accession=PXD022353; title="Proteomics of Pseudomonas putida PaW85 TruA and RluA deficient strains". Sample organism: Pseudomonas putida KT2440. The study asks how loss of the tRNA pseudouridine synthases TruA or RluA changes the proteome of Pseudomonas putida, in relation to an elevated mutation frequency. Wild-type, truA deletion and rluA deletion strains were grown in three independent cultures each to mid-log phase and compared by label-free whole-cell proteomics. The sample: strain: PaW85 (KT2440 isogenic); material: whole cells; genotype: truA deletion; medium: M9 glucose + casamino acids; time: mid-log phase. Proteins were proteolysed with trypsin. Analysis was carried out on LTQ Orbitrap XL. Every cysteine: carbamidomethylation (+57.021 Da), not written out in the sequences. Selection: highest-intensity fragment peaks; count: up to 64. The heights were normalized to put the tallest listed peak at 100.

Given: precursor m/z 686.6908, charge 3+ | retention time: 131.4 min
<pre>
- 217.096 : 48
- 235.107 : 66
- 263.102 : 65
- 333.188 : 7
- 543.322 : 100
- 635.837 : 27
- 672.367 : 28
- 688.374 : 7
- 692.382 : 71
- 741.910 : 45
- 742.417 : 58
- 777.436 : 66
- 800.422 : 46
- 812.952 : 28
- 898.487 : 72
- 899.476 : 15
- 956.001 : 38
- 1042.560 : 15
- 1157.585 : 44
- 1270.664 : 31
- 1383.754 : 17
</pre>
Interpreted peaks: y_3 +GTR at 333.188; y_5 +PI at 543.322; y_6 +E at 672.367; y_7 +Q at 800.422; y_9 +NK at 1042.560; y_10 +N(+0.98) at 1157.585; y_11 +L at 1270.664; y_11++ at 635.837; y_12 +L at 1383.754; y_12++ at 692.382; y_13++ +V at 741.910; y_14++ +A at 777.436; y_15++ +A at 812.952; y_17++ +GN at 898.487; y_18++ +D at 956.001; b_2 +FD at 263.102; a_2 at 235.107; y_13++ 13C at 742.417
Plausible peptides:
* FDGNAAVLLN(+0.98)NKQEPIGTR (very likely, 95%)
Theoretical neutral mass: 2057.0542 Da | Error: -1.7 ppm | Share of listed intensity explained: 92% | Cleavages seen: 13 of 18 | Protein: Large ribosomal subunit protein uL14 (rplN, Q88QM5) | Taxon: Pseudomonas putida | Order not fixed by the main ion series: G3-N4, N11-K12, P15-I16, G17-R19